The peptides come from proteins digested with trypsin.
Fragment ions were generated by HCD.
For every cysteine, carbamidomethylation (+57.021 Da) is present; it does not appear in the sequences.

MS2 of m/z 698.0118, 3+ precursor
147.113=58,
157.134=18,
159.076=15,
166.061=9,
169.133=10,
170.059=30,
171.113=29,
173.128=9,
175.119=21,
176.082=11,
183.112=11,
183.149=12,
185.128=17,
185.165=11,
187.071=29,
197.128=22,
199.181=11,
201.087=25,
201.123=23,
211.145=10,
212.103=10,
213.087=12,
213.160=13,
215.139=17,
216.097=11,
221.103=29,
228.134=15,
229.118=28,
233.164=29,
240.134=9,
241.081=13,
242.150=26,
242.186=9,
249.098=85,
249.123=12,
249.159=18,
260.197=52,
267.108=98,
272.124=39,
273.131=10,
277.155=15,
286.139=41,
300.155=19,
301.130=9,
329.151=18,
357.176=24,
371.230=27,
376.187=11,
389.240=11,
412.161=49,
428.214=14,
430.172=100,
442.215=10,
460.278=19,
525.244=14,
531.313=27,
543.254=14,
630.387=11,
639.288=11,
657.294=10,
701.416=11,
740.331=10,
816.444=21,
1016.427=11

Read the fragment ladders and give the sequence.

Precursor m/z = 698.0118, charge = 3+, neutral mass = 2091.014 Da.

y ions, from the C-terminus, starting at water plus a proton (19.018):
y1 147.113: +128.095 = K
y2 260.197: +113.084 = L/I
y3 389.240: +129.043 = E
y4 460.278: +71.038 = A
y5 531.313: +71.035 = A
y6 630.387: +99.074 = V
y7 701.416: +71.029 = A
y8 816.444: +115.028 = D
Last y ion to whole peptide (MH+): 1275.58 = a gap that this step does not resolve

The b-ion series, read from the N-terminus, with a start of 1.007 (one proton):
b2 267.108: +266.101 = a gap that may be E + H (this step gives no order)
b3 430.172: +163.064 = Y
b4 543.254: +113.082 = L/I
b5 657.294: +114.040 = N
b 1016.427: +359.133 = a gap that this step does not resolve

From b 1016.427, y 816.444 and the neutral mass: 260.16 = a gap that may be F + L/I (this step gives no order)

Partial sequence: (266.101 Da)YLN(359.133 Da)(260.16 Da)DAVAAELK. Any L could be I.

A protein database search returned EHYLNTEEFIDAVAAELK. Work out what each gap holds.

The gap of 266.101 is EH, calculated 266.102.
The gap of 359.133 is TEE, calculated 359.133.
The gap of 260.16 is FI, calculated 260.152.
Whole peptide: calculated 2091.016 Da, measured 2091.014.

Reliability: near certain
Fragment annotation:
y1 147.113
int. DA-CO 159.076
int. AV 171.113
int. DA 187.071
int. AE 201.087
int. ID-CO 201.123
int. NT 216.097
int. LN 228.134
int. ID 229.118
int. AVA 242.150
y2-H2O 242.186
b2-H2O 249.098
int. YL-CO 249.159
y2 260.197
b2 267.108
int. AAE 272.124
int. YL 277.155
int. DAV 286.139
int. IDA 300.155
int. HY 301.130
b5++ 329.151
int. DAVA 357.176
y3-H2O 371.230
int. FID 376.187
y3 389.240
b3-H2O 412.161
b3 430.172
y4 460.278
b4-H2O 525.244
y5 531.313
b4 543.254
y6 630.387
b5-H2O 639.288
b5 657.294
y7 701.416
b6-H2O 740.331
y8 816.444
b8 1016.427